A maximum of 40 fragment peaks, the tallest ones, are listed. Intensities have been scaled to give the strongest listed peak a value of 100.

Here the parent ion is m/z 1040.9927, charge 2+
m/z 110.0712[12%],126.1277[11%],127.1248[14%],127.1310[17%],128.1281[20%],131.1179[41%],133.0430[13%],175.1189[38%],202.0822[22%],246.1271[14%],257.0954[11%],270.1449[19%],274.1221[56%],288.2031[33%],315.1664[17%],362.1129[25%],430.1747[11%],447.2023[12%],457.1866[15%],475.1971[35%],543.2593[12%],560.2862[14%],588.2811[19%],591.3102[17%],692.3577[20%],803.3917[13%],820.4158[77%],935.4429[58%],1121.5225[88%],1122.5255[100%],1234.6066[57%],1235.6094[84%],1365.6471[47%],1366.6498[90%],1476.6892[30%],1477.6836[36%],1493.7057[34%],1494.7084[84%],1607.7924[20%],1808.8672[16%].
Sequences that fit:
- LC[+57.0215]SNIQMLWDQTSSEIR: 99%
Precursor error: -0.4 ppm; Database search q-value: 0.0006; Organism: Mus musculus; Observed mass: 2079.971 Da; Order taken from the database: L1-C2, S3-N4, S13-E15
Peak assignments:
133.0430 imm. C(cam)
175.1189 y1
202.0822 int. SN
246.1271 a2
274.1221 b2
288.2031 y2
315.1664 int. SNI
362.1129 int. C[+57.0215]SN
430.1747 int. WDQ
447.2023 a4
457.1866 b4-18
475.1971 b4
543.2593 int. LWDQ
560.2862 a5
588.2811 b5
591.3102 y5
692.3577 y6
803.3917 y7-17
820.4158 y7
935.4429 y8
1121.5225 y9
1122.5255 y9+i
1234.6066 y10
1235.6094 y10+i
1365.6471 y11
1476.6892 y12-17
1477.6836 y12-17+i
1493.7057 y12

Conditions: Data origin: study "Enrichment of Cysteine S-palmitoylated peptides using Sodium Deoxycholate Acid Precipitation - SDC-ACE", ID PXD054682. Species listed for the study: Acyrthosiphon pisum and Mus musculus. The digest was prepared with trypsin. Fragmentation by HCD.